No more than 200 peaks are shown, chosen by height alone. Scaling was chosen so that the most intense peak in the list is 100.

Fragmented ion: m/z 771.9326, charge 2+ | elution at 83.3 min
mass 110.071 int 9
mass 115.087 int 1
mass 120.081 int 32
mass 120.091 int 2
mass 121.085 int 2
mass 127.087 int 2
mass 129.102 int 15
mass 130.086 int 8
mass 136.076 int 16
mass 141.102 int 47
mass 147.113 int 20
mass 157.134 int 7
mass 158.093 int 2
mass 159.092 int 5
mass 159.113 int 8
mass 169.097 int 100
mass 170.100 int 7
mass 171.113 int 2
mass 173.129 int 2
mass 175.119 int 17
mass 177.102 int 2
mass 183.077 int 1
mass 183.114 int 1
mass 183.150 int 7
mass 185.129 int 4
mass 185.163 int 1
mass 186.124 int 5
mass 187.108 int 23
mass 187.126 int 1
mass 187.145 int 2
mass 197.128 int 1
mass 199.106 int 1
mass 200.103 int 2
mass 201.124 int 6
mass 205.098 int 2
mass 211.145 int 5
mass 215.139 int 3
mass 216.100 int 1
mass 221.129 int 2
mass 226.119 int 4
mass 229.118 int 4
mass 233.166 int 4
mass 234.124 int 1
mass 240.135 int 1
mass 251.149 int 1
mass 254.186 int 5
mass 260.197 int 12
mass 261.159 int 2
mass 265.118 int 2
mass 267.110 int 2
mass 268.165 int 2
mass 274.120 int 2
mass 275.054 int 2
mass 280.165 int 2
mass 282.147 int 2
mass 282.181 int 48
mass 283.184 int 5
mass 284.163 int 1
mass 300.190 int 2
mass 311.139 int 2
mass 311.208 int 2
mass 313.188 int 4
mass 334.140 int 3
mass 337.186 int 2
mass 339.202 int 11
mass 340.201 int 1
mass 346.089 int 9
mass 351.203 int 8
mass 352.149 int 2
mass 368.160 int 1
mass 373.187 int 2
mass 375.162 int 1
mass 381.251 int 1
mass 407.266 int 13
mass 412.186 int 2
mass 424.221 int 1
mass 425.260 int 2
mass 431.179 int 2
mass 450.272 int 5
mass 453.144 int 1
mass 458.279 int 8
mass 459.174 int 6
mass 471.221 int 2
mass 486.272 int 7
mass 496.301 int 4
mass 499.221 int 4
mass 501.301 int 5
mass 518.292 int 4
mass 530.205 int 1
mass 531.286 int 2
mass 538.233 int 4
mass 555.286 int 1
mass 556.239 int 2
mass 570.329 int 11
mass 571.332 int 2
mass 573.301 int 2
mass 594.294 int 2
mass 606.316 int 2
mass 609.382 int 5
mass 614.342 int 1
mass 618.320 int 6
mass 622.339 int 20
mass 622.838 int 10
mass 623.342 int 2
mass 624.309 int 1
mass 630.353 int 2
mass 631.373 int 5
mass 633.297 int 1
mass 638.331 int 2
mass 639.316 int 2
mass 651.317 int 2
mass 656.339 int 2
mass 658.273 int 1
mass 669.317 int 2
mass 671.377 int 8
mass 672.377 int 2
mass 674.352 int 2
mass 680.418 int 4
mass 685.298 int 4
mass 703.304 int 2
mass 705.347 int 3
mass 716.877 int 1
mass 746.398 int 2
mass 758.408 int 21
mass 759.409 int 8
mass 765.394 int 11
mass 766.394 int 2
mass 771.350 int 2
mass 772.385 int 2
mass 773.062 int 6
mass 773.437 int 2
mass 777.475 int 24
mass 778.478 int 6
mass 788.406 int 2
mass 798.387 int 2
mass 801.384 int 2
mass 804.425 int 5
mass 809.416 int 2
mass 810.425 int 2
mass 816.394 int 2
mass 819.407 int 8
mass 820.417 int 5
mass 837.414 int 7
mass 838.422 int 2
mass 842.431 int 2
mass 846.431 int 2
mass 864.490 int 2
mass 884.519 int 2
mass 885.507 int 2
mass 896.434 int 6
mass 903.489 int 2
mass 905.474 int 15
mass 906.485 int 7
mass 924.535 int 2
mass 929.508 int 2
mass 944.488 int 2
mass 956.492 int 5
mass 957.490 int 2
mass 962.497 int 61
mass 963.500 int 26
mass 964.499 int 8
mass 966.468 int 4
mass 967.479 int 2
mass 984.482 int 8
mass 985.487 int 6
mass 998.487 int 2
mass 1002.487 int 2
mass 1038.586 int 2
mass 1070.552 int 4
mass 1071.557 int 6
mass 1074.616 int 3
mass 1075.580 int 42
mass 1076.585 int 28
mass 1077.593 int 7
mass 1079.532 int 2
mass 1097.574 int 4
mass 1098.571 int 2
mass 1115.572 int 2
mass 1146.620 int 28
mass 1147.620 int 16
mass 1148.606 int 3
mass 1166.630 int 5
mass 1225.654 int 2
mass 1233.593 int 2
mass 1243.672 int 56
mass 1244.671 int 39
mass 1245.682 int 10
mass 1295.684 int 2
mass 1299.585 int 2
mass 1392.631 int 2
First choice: VSIPALGFSTYFIK
Conf.: 0.99
Monoisotopic mass: 1541.8494 Da | Mass error: +0.8 ppm | Share of listed intensity explained: 64% | Bonds covered: 12 of 13 | Protein match: alpha-mannosidase (DPMN_035724, A0A9D4M9P2) | Residues: 871-884 | Observed mass: 1541.851 Da | Stretches of unproven order: V1-S2
Interpreted peaks: 120.081 [immonium F], 121.085 [immonium F M+1], 129.102 [y1-H2O], 130.086 [y1-NH3], 136.076 [immonium Y], 147.113 [y1], 157.134 [AL-CO internal], 159.113 [a2], 169.097 [b2-H2O], 170.100 [b2-H2O M+1], 171.113 [LG internal], 173.129 [SI-CO internal], 177.102 [GF-CO internal], 183.114 [SI-H2O internal], 183.150 [IP-CO internal], 185.129 [AL internal], 187.108 [b2], 201.124 [SI internal], 205.098 [GF internal], 211.145 [IP internal], 233.166 [FI-CO internal], 260.197 [y2], 261.159 [FI internal], 265.118 [TY internal], 282.181 [b3-H2O], 283.184 [b3-H2O M+1], 300.190 [b3], 311.139 [YF internal], 334.140 [STY-H2O internal], 339.202 [PALG internal], 352.149 [STY internal], 407.266 [y3], 412.186 [TYF internal], 424.221 [YFI internal], 450.272 [b5-H2O], 486.272 [PALGF internal], 499.221 [FSTY internal], 570.329 [y4], 571.332 [y4 M+1], 573.301 [PALGFS internal], 622.339 [y11++], 622.838 [y11++ M+1], 623.342 [y11++ M+2], 671.377 [y5], 672.377 [y5 M+1], 758.408 [y6], 759.409 [y6 M+1], 905.474 [y7], 906.485 [y7 M+1], 944.488 [y8-H2O], 962.497 [y8], 963.500 [y8 M+1], 964.499 [y8 M+2], 1075.580 [y9], 1076.585 [y9 M+1], 1077.593 [y9 M+2], 1146.620 [y10], 1147.620 [y10 M+1], 1225.654 [y11-H2O], 1243.672 [y11], 1244.671 [y11 M+1], 1245.682 [y11 M+2]

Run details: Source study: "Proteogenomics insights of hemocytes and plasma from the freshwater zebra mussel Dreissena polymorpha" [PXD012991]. Material from Dreissena polymorpha was analysed. Cleaved with trypsin. The mass spectrometer was Q Exactive.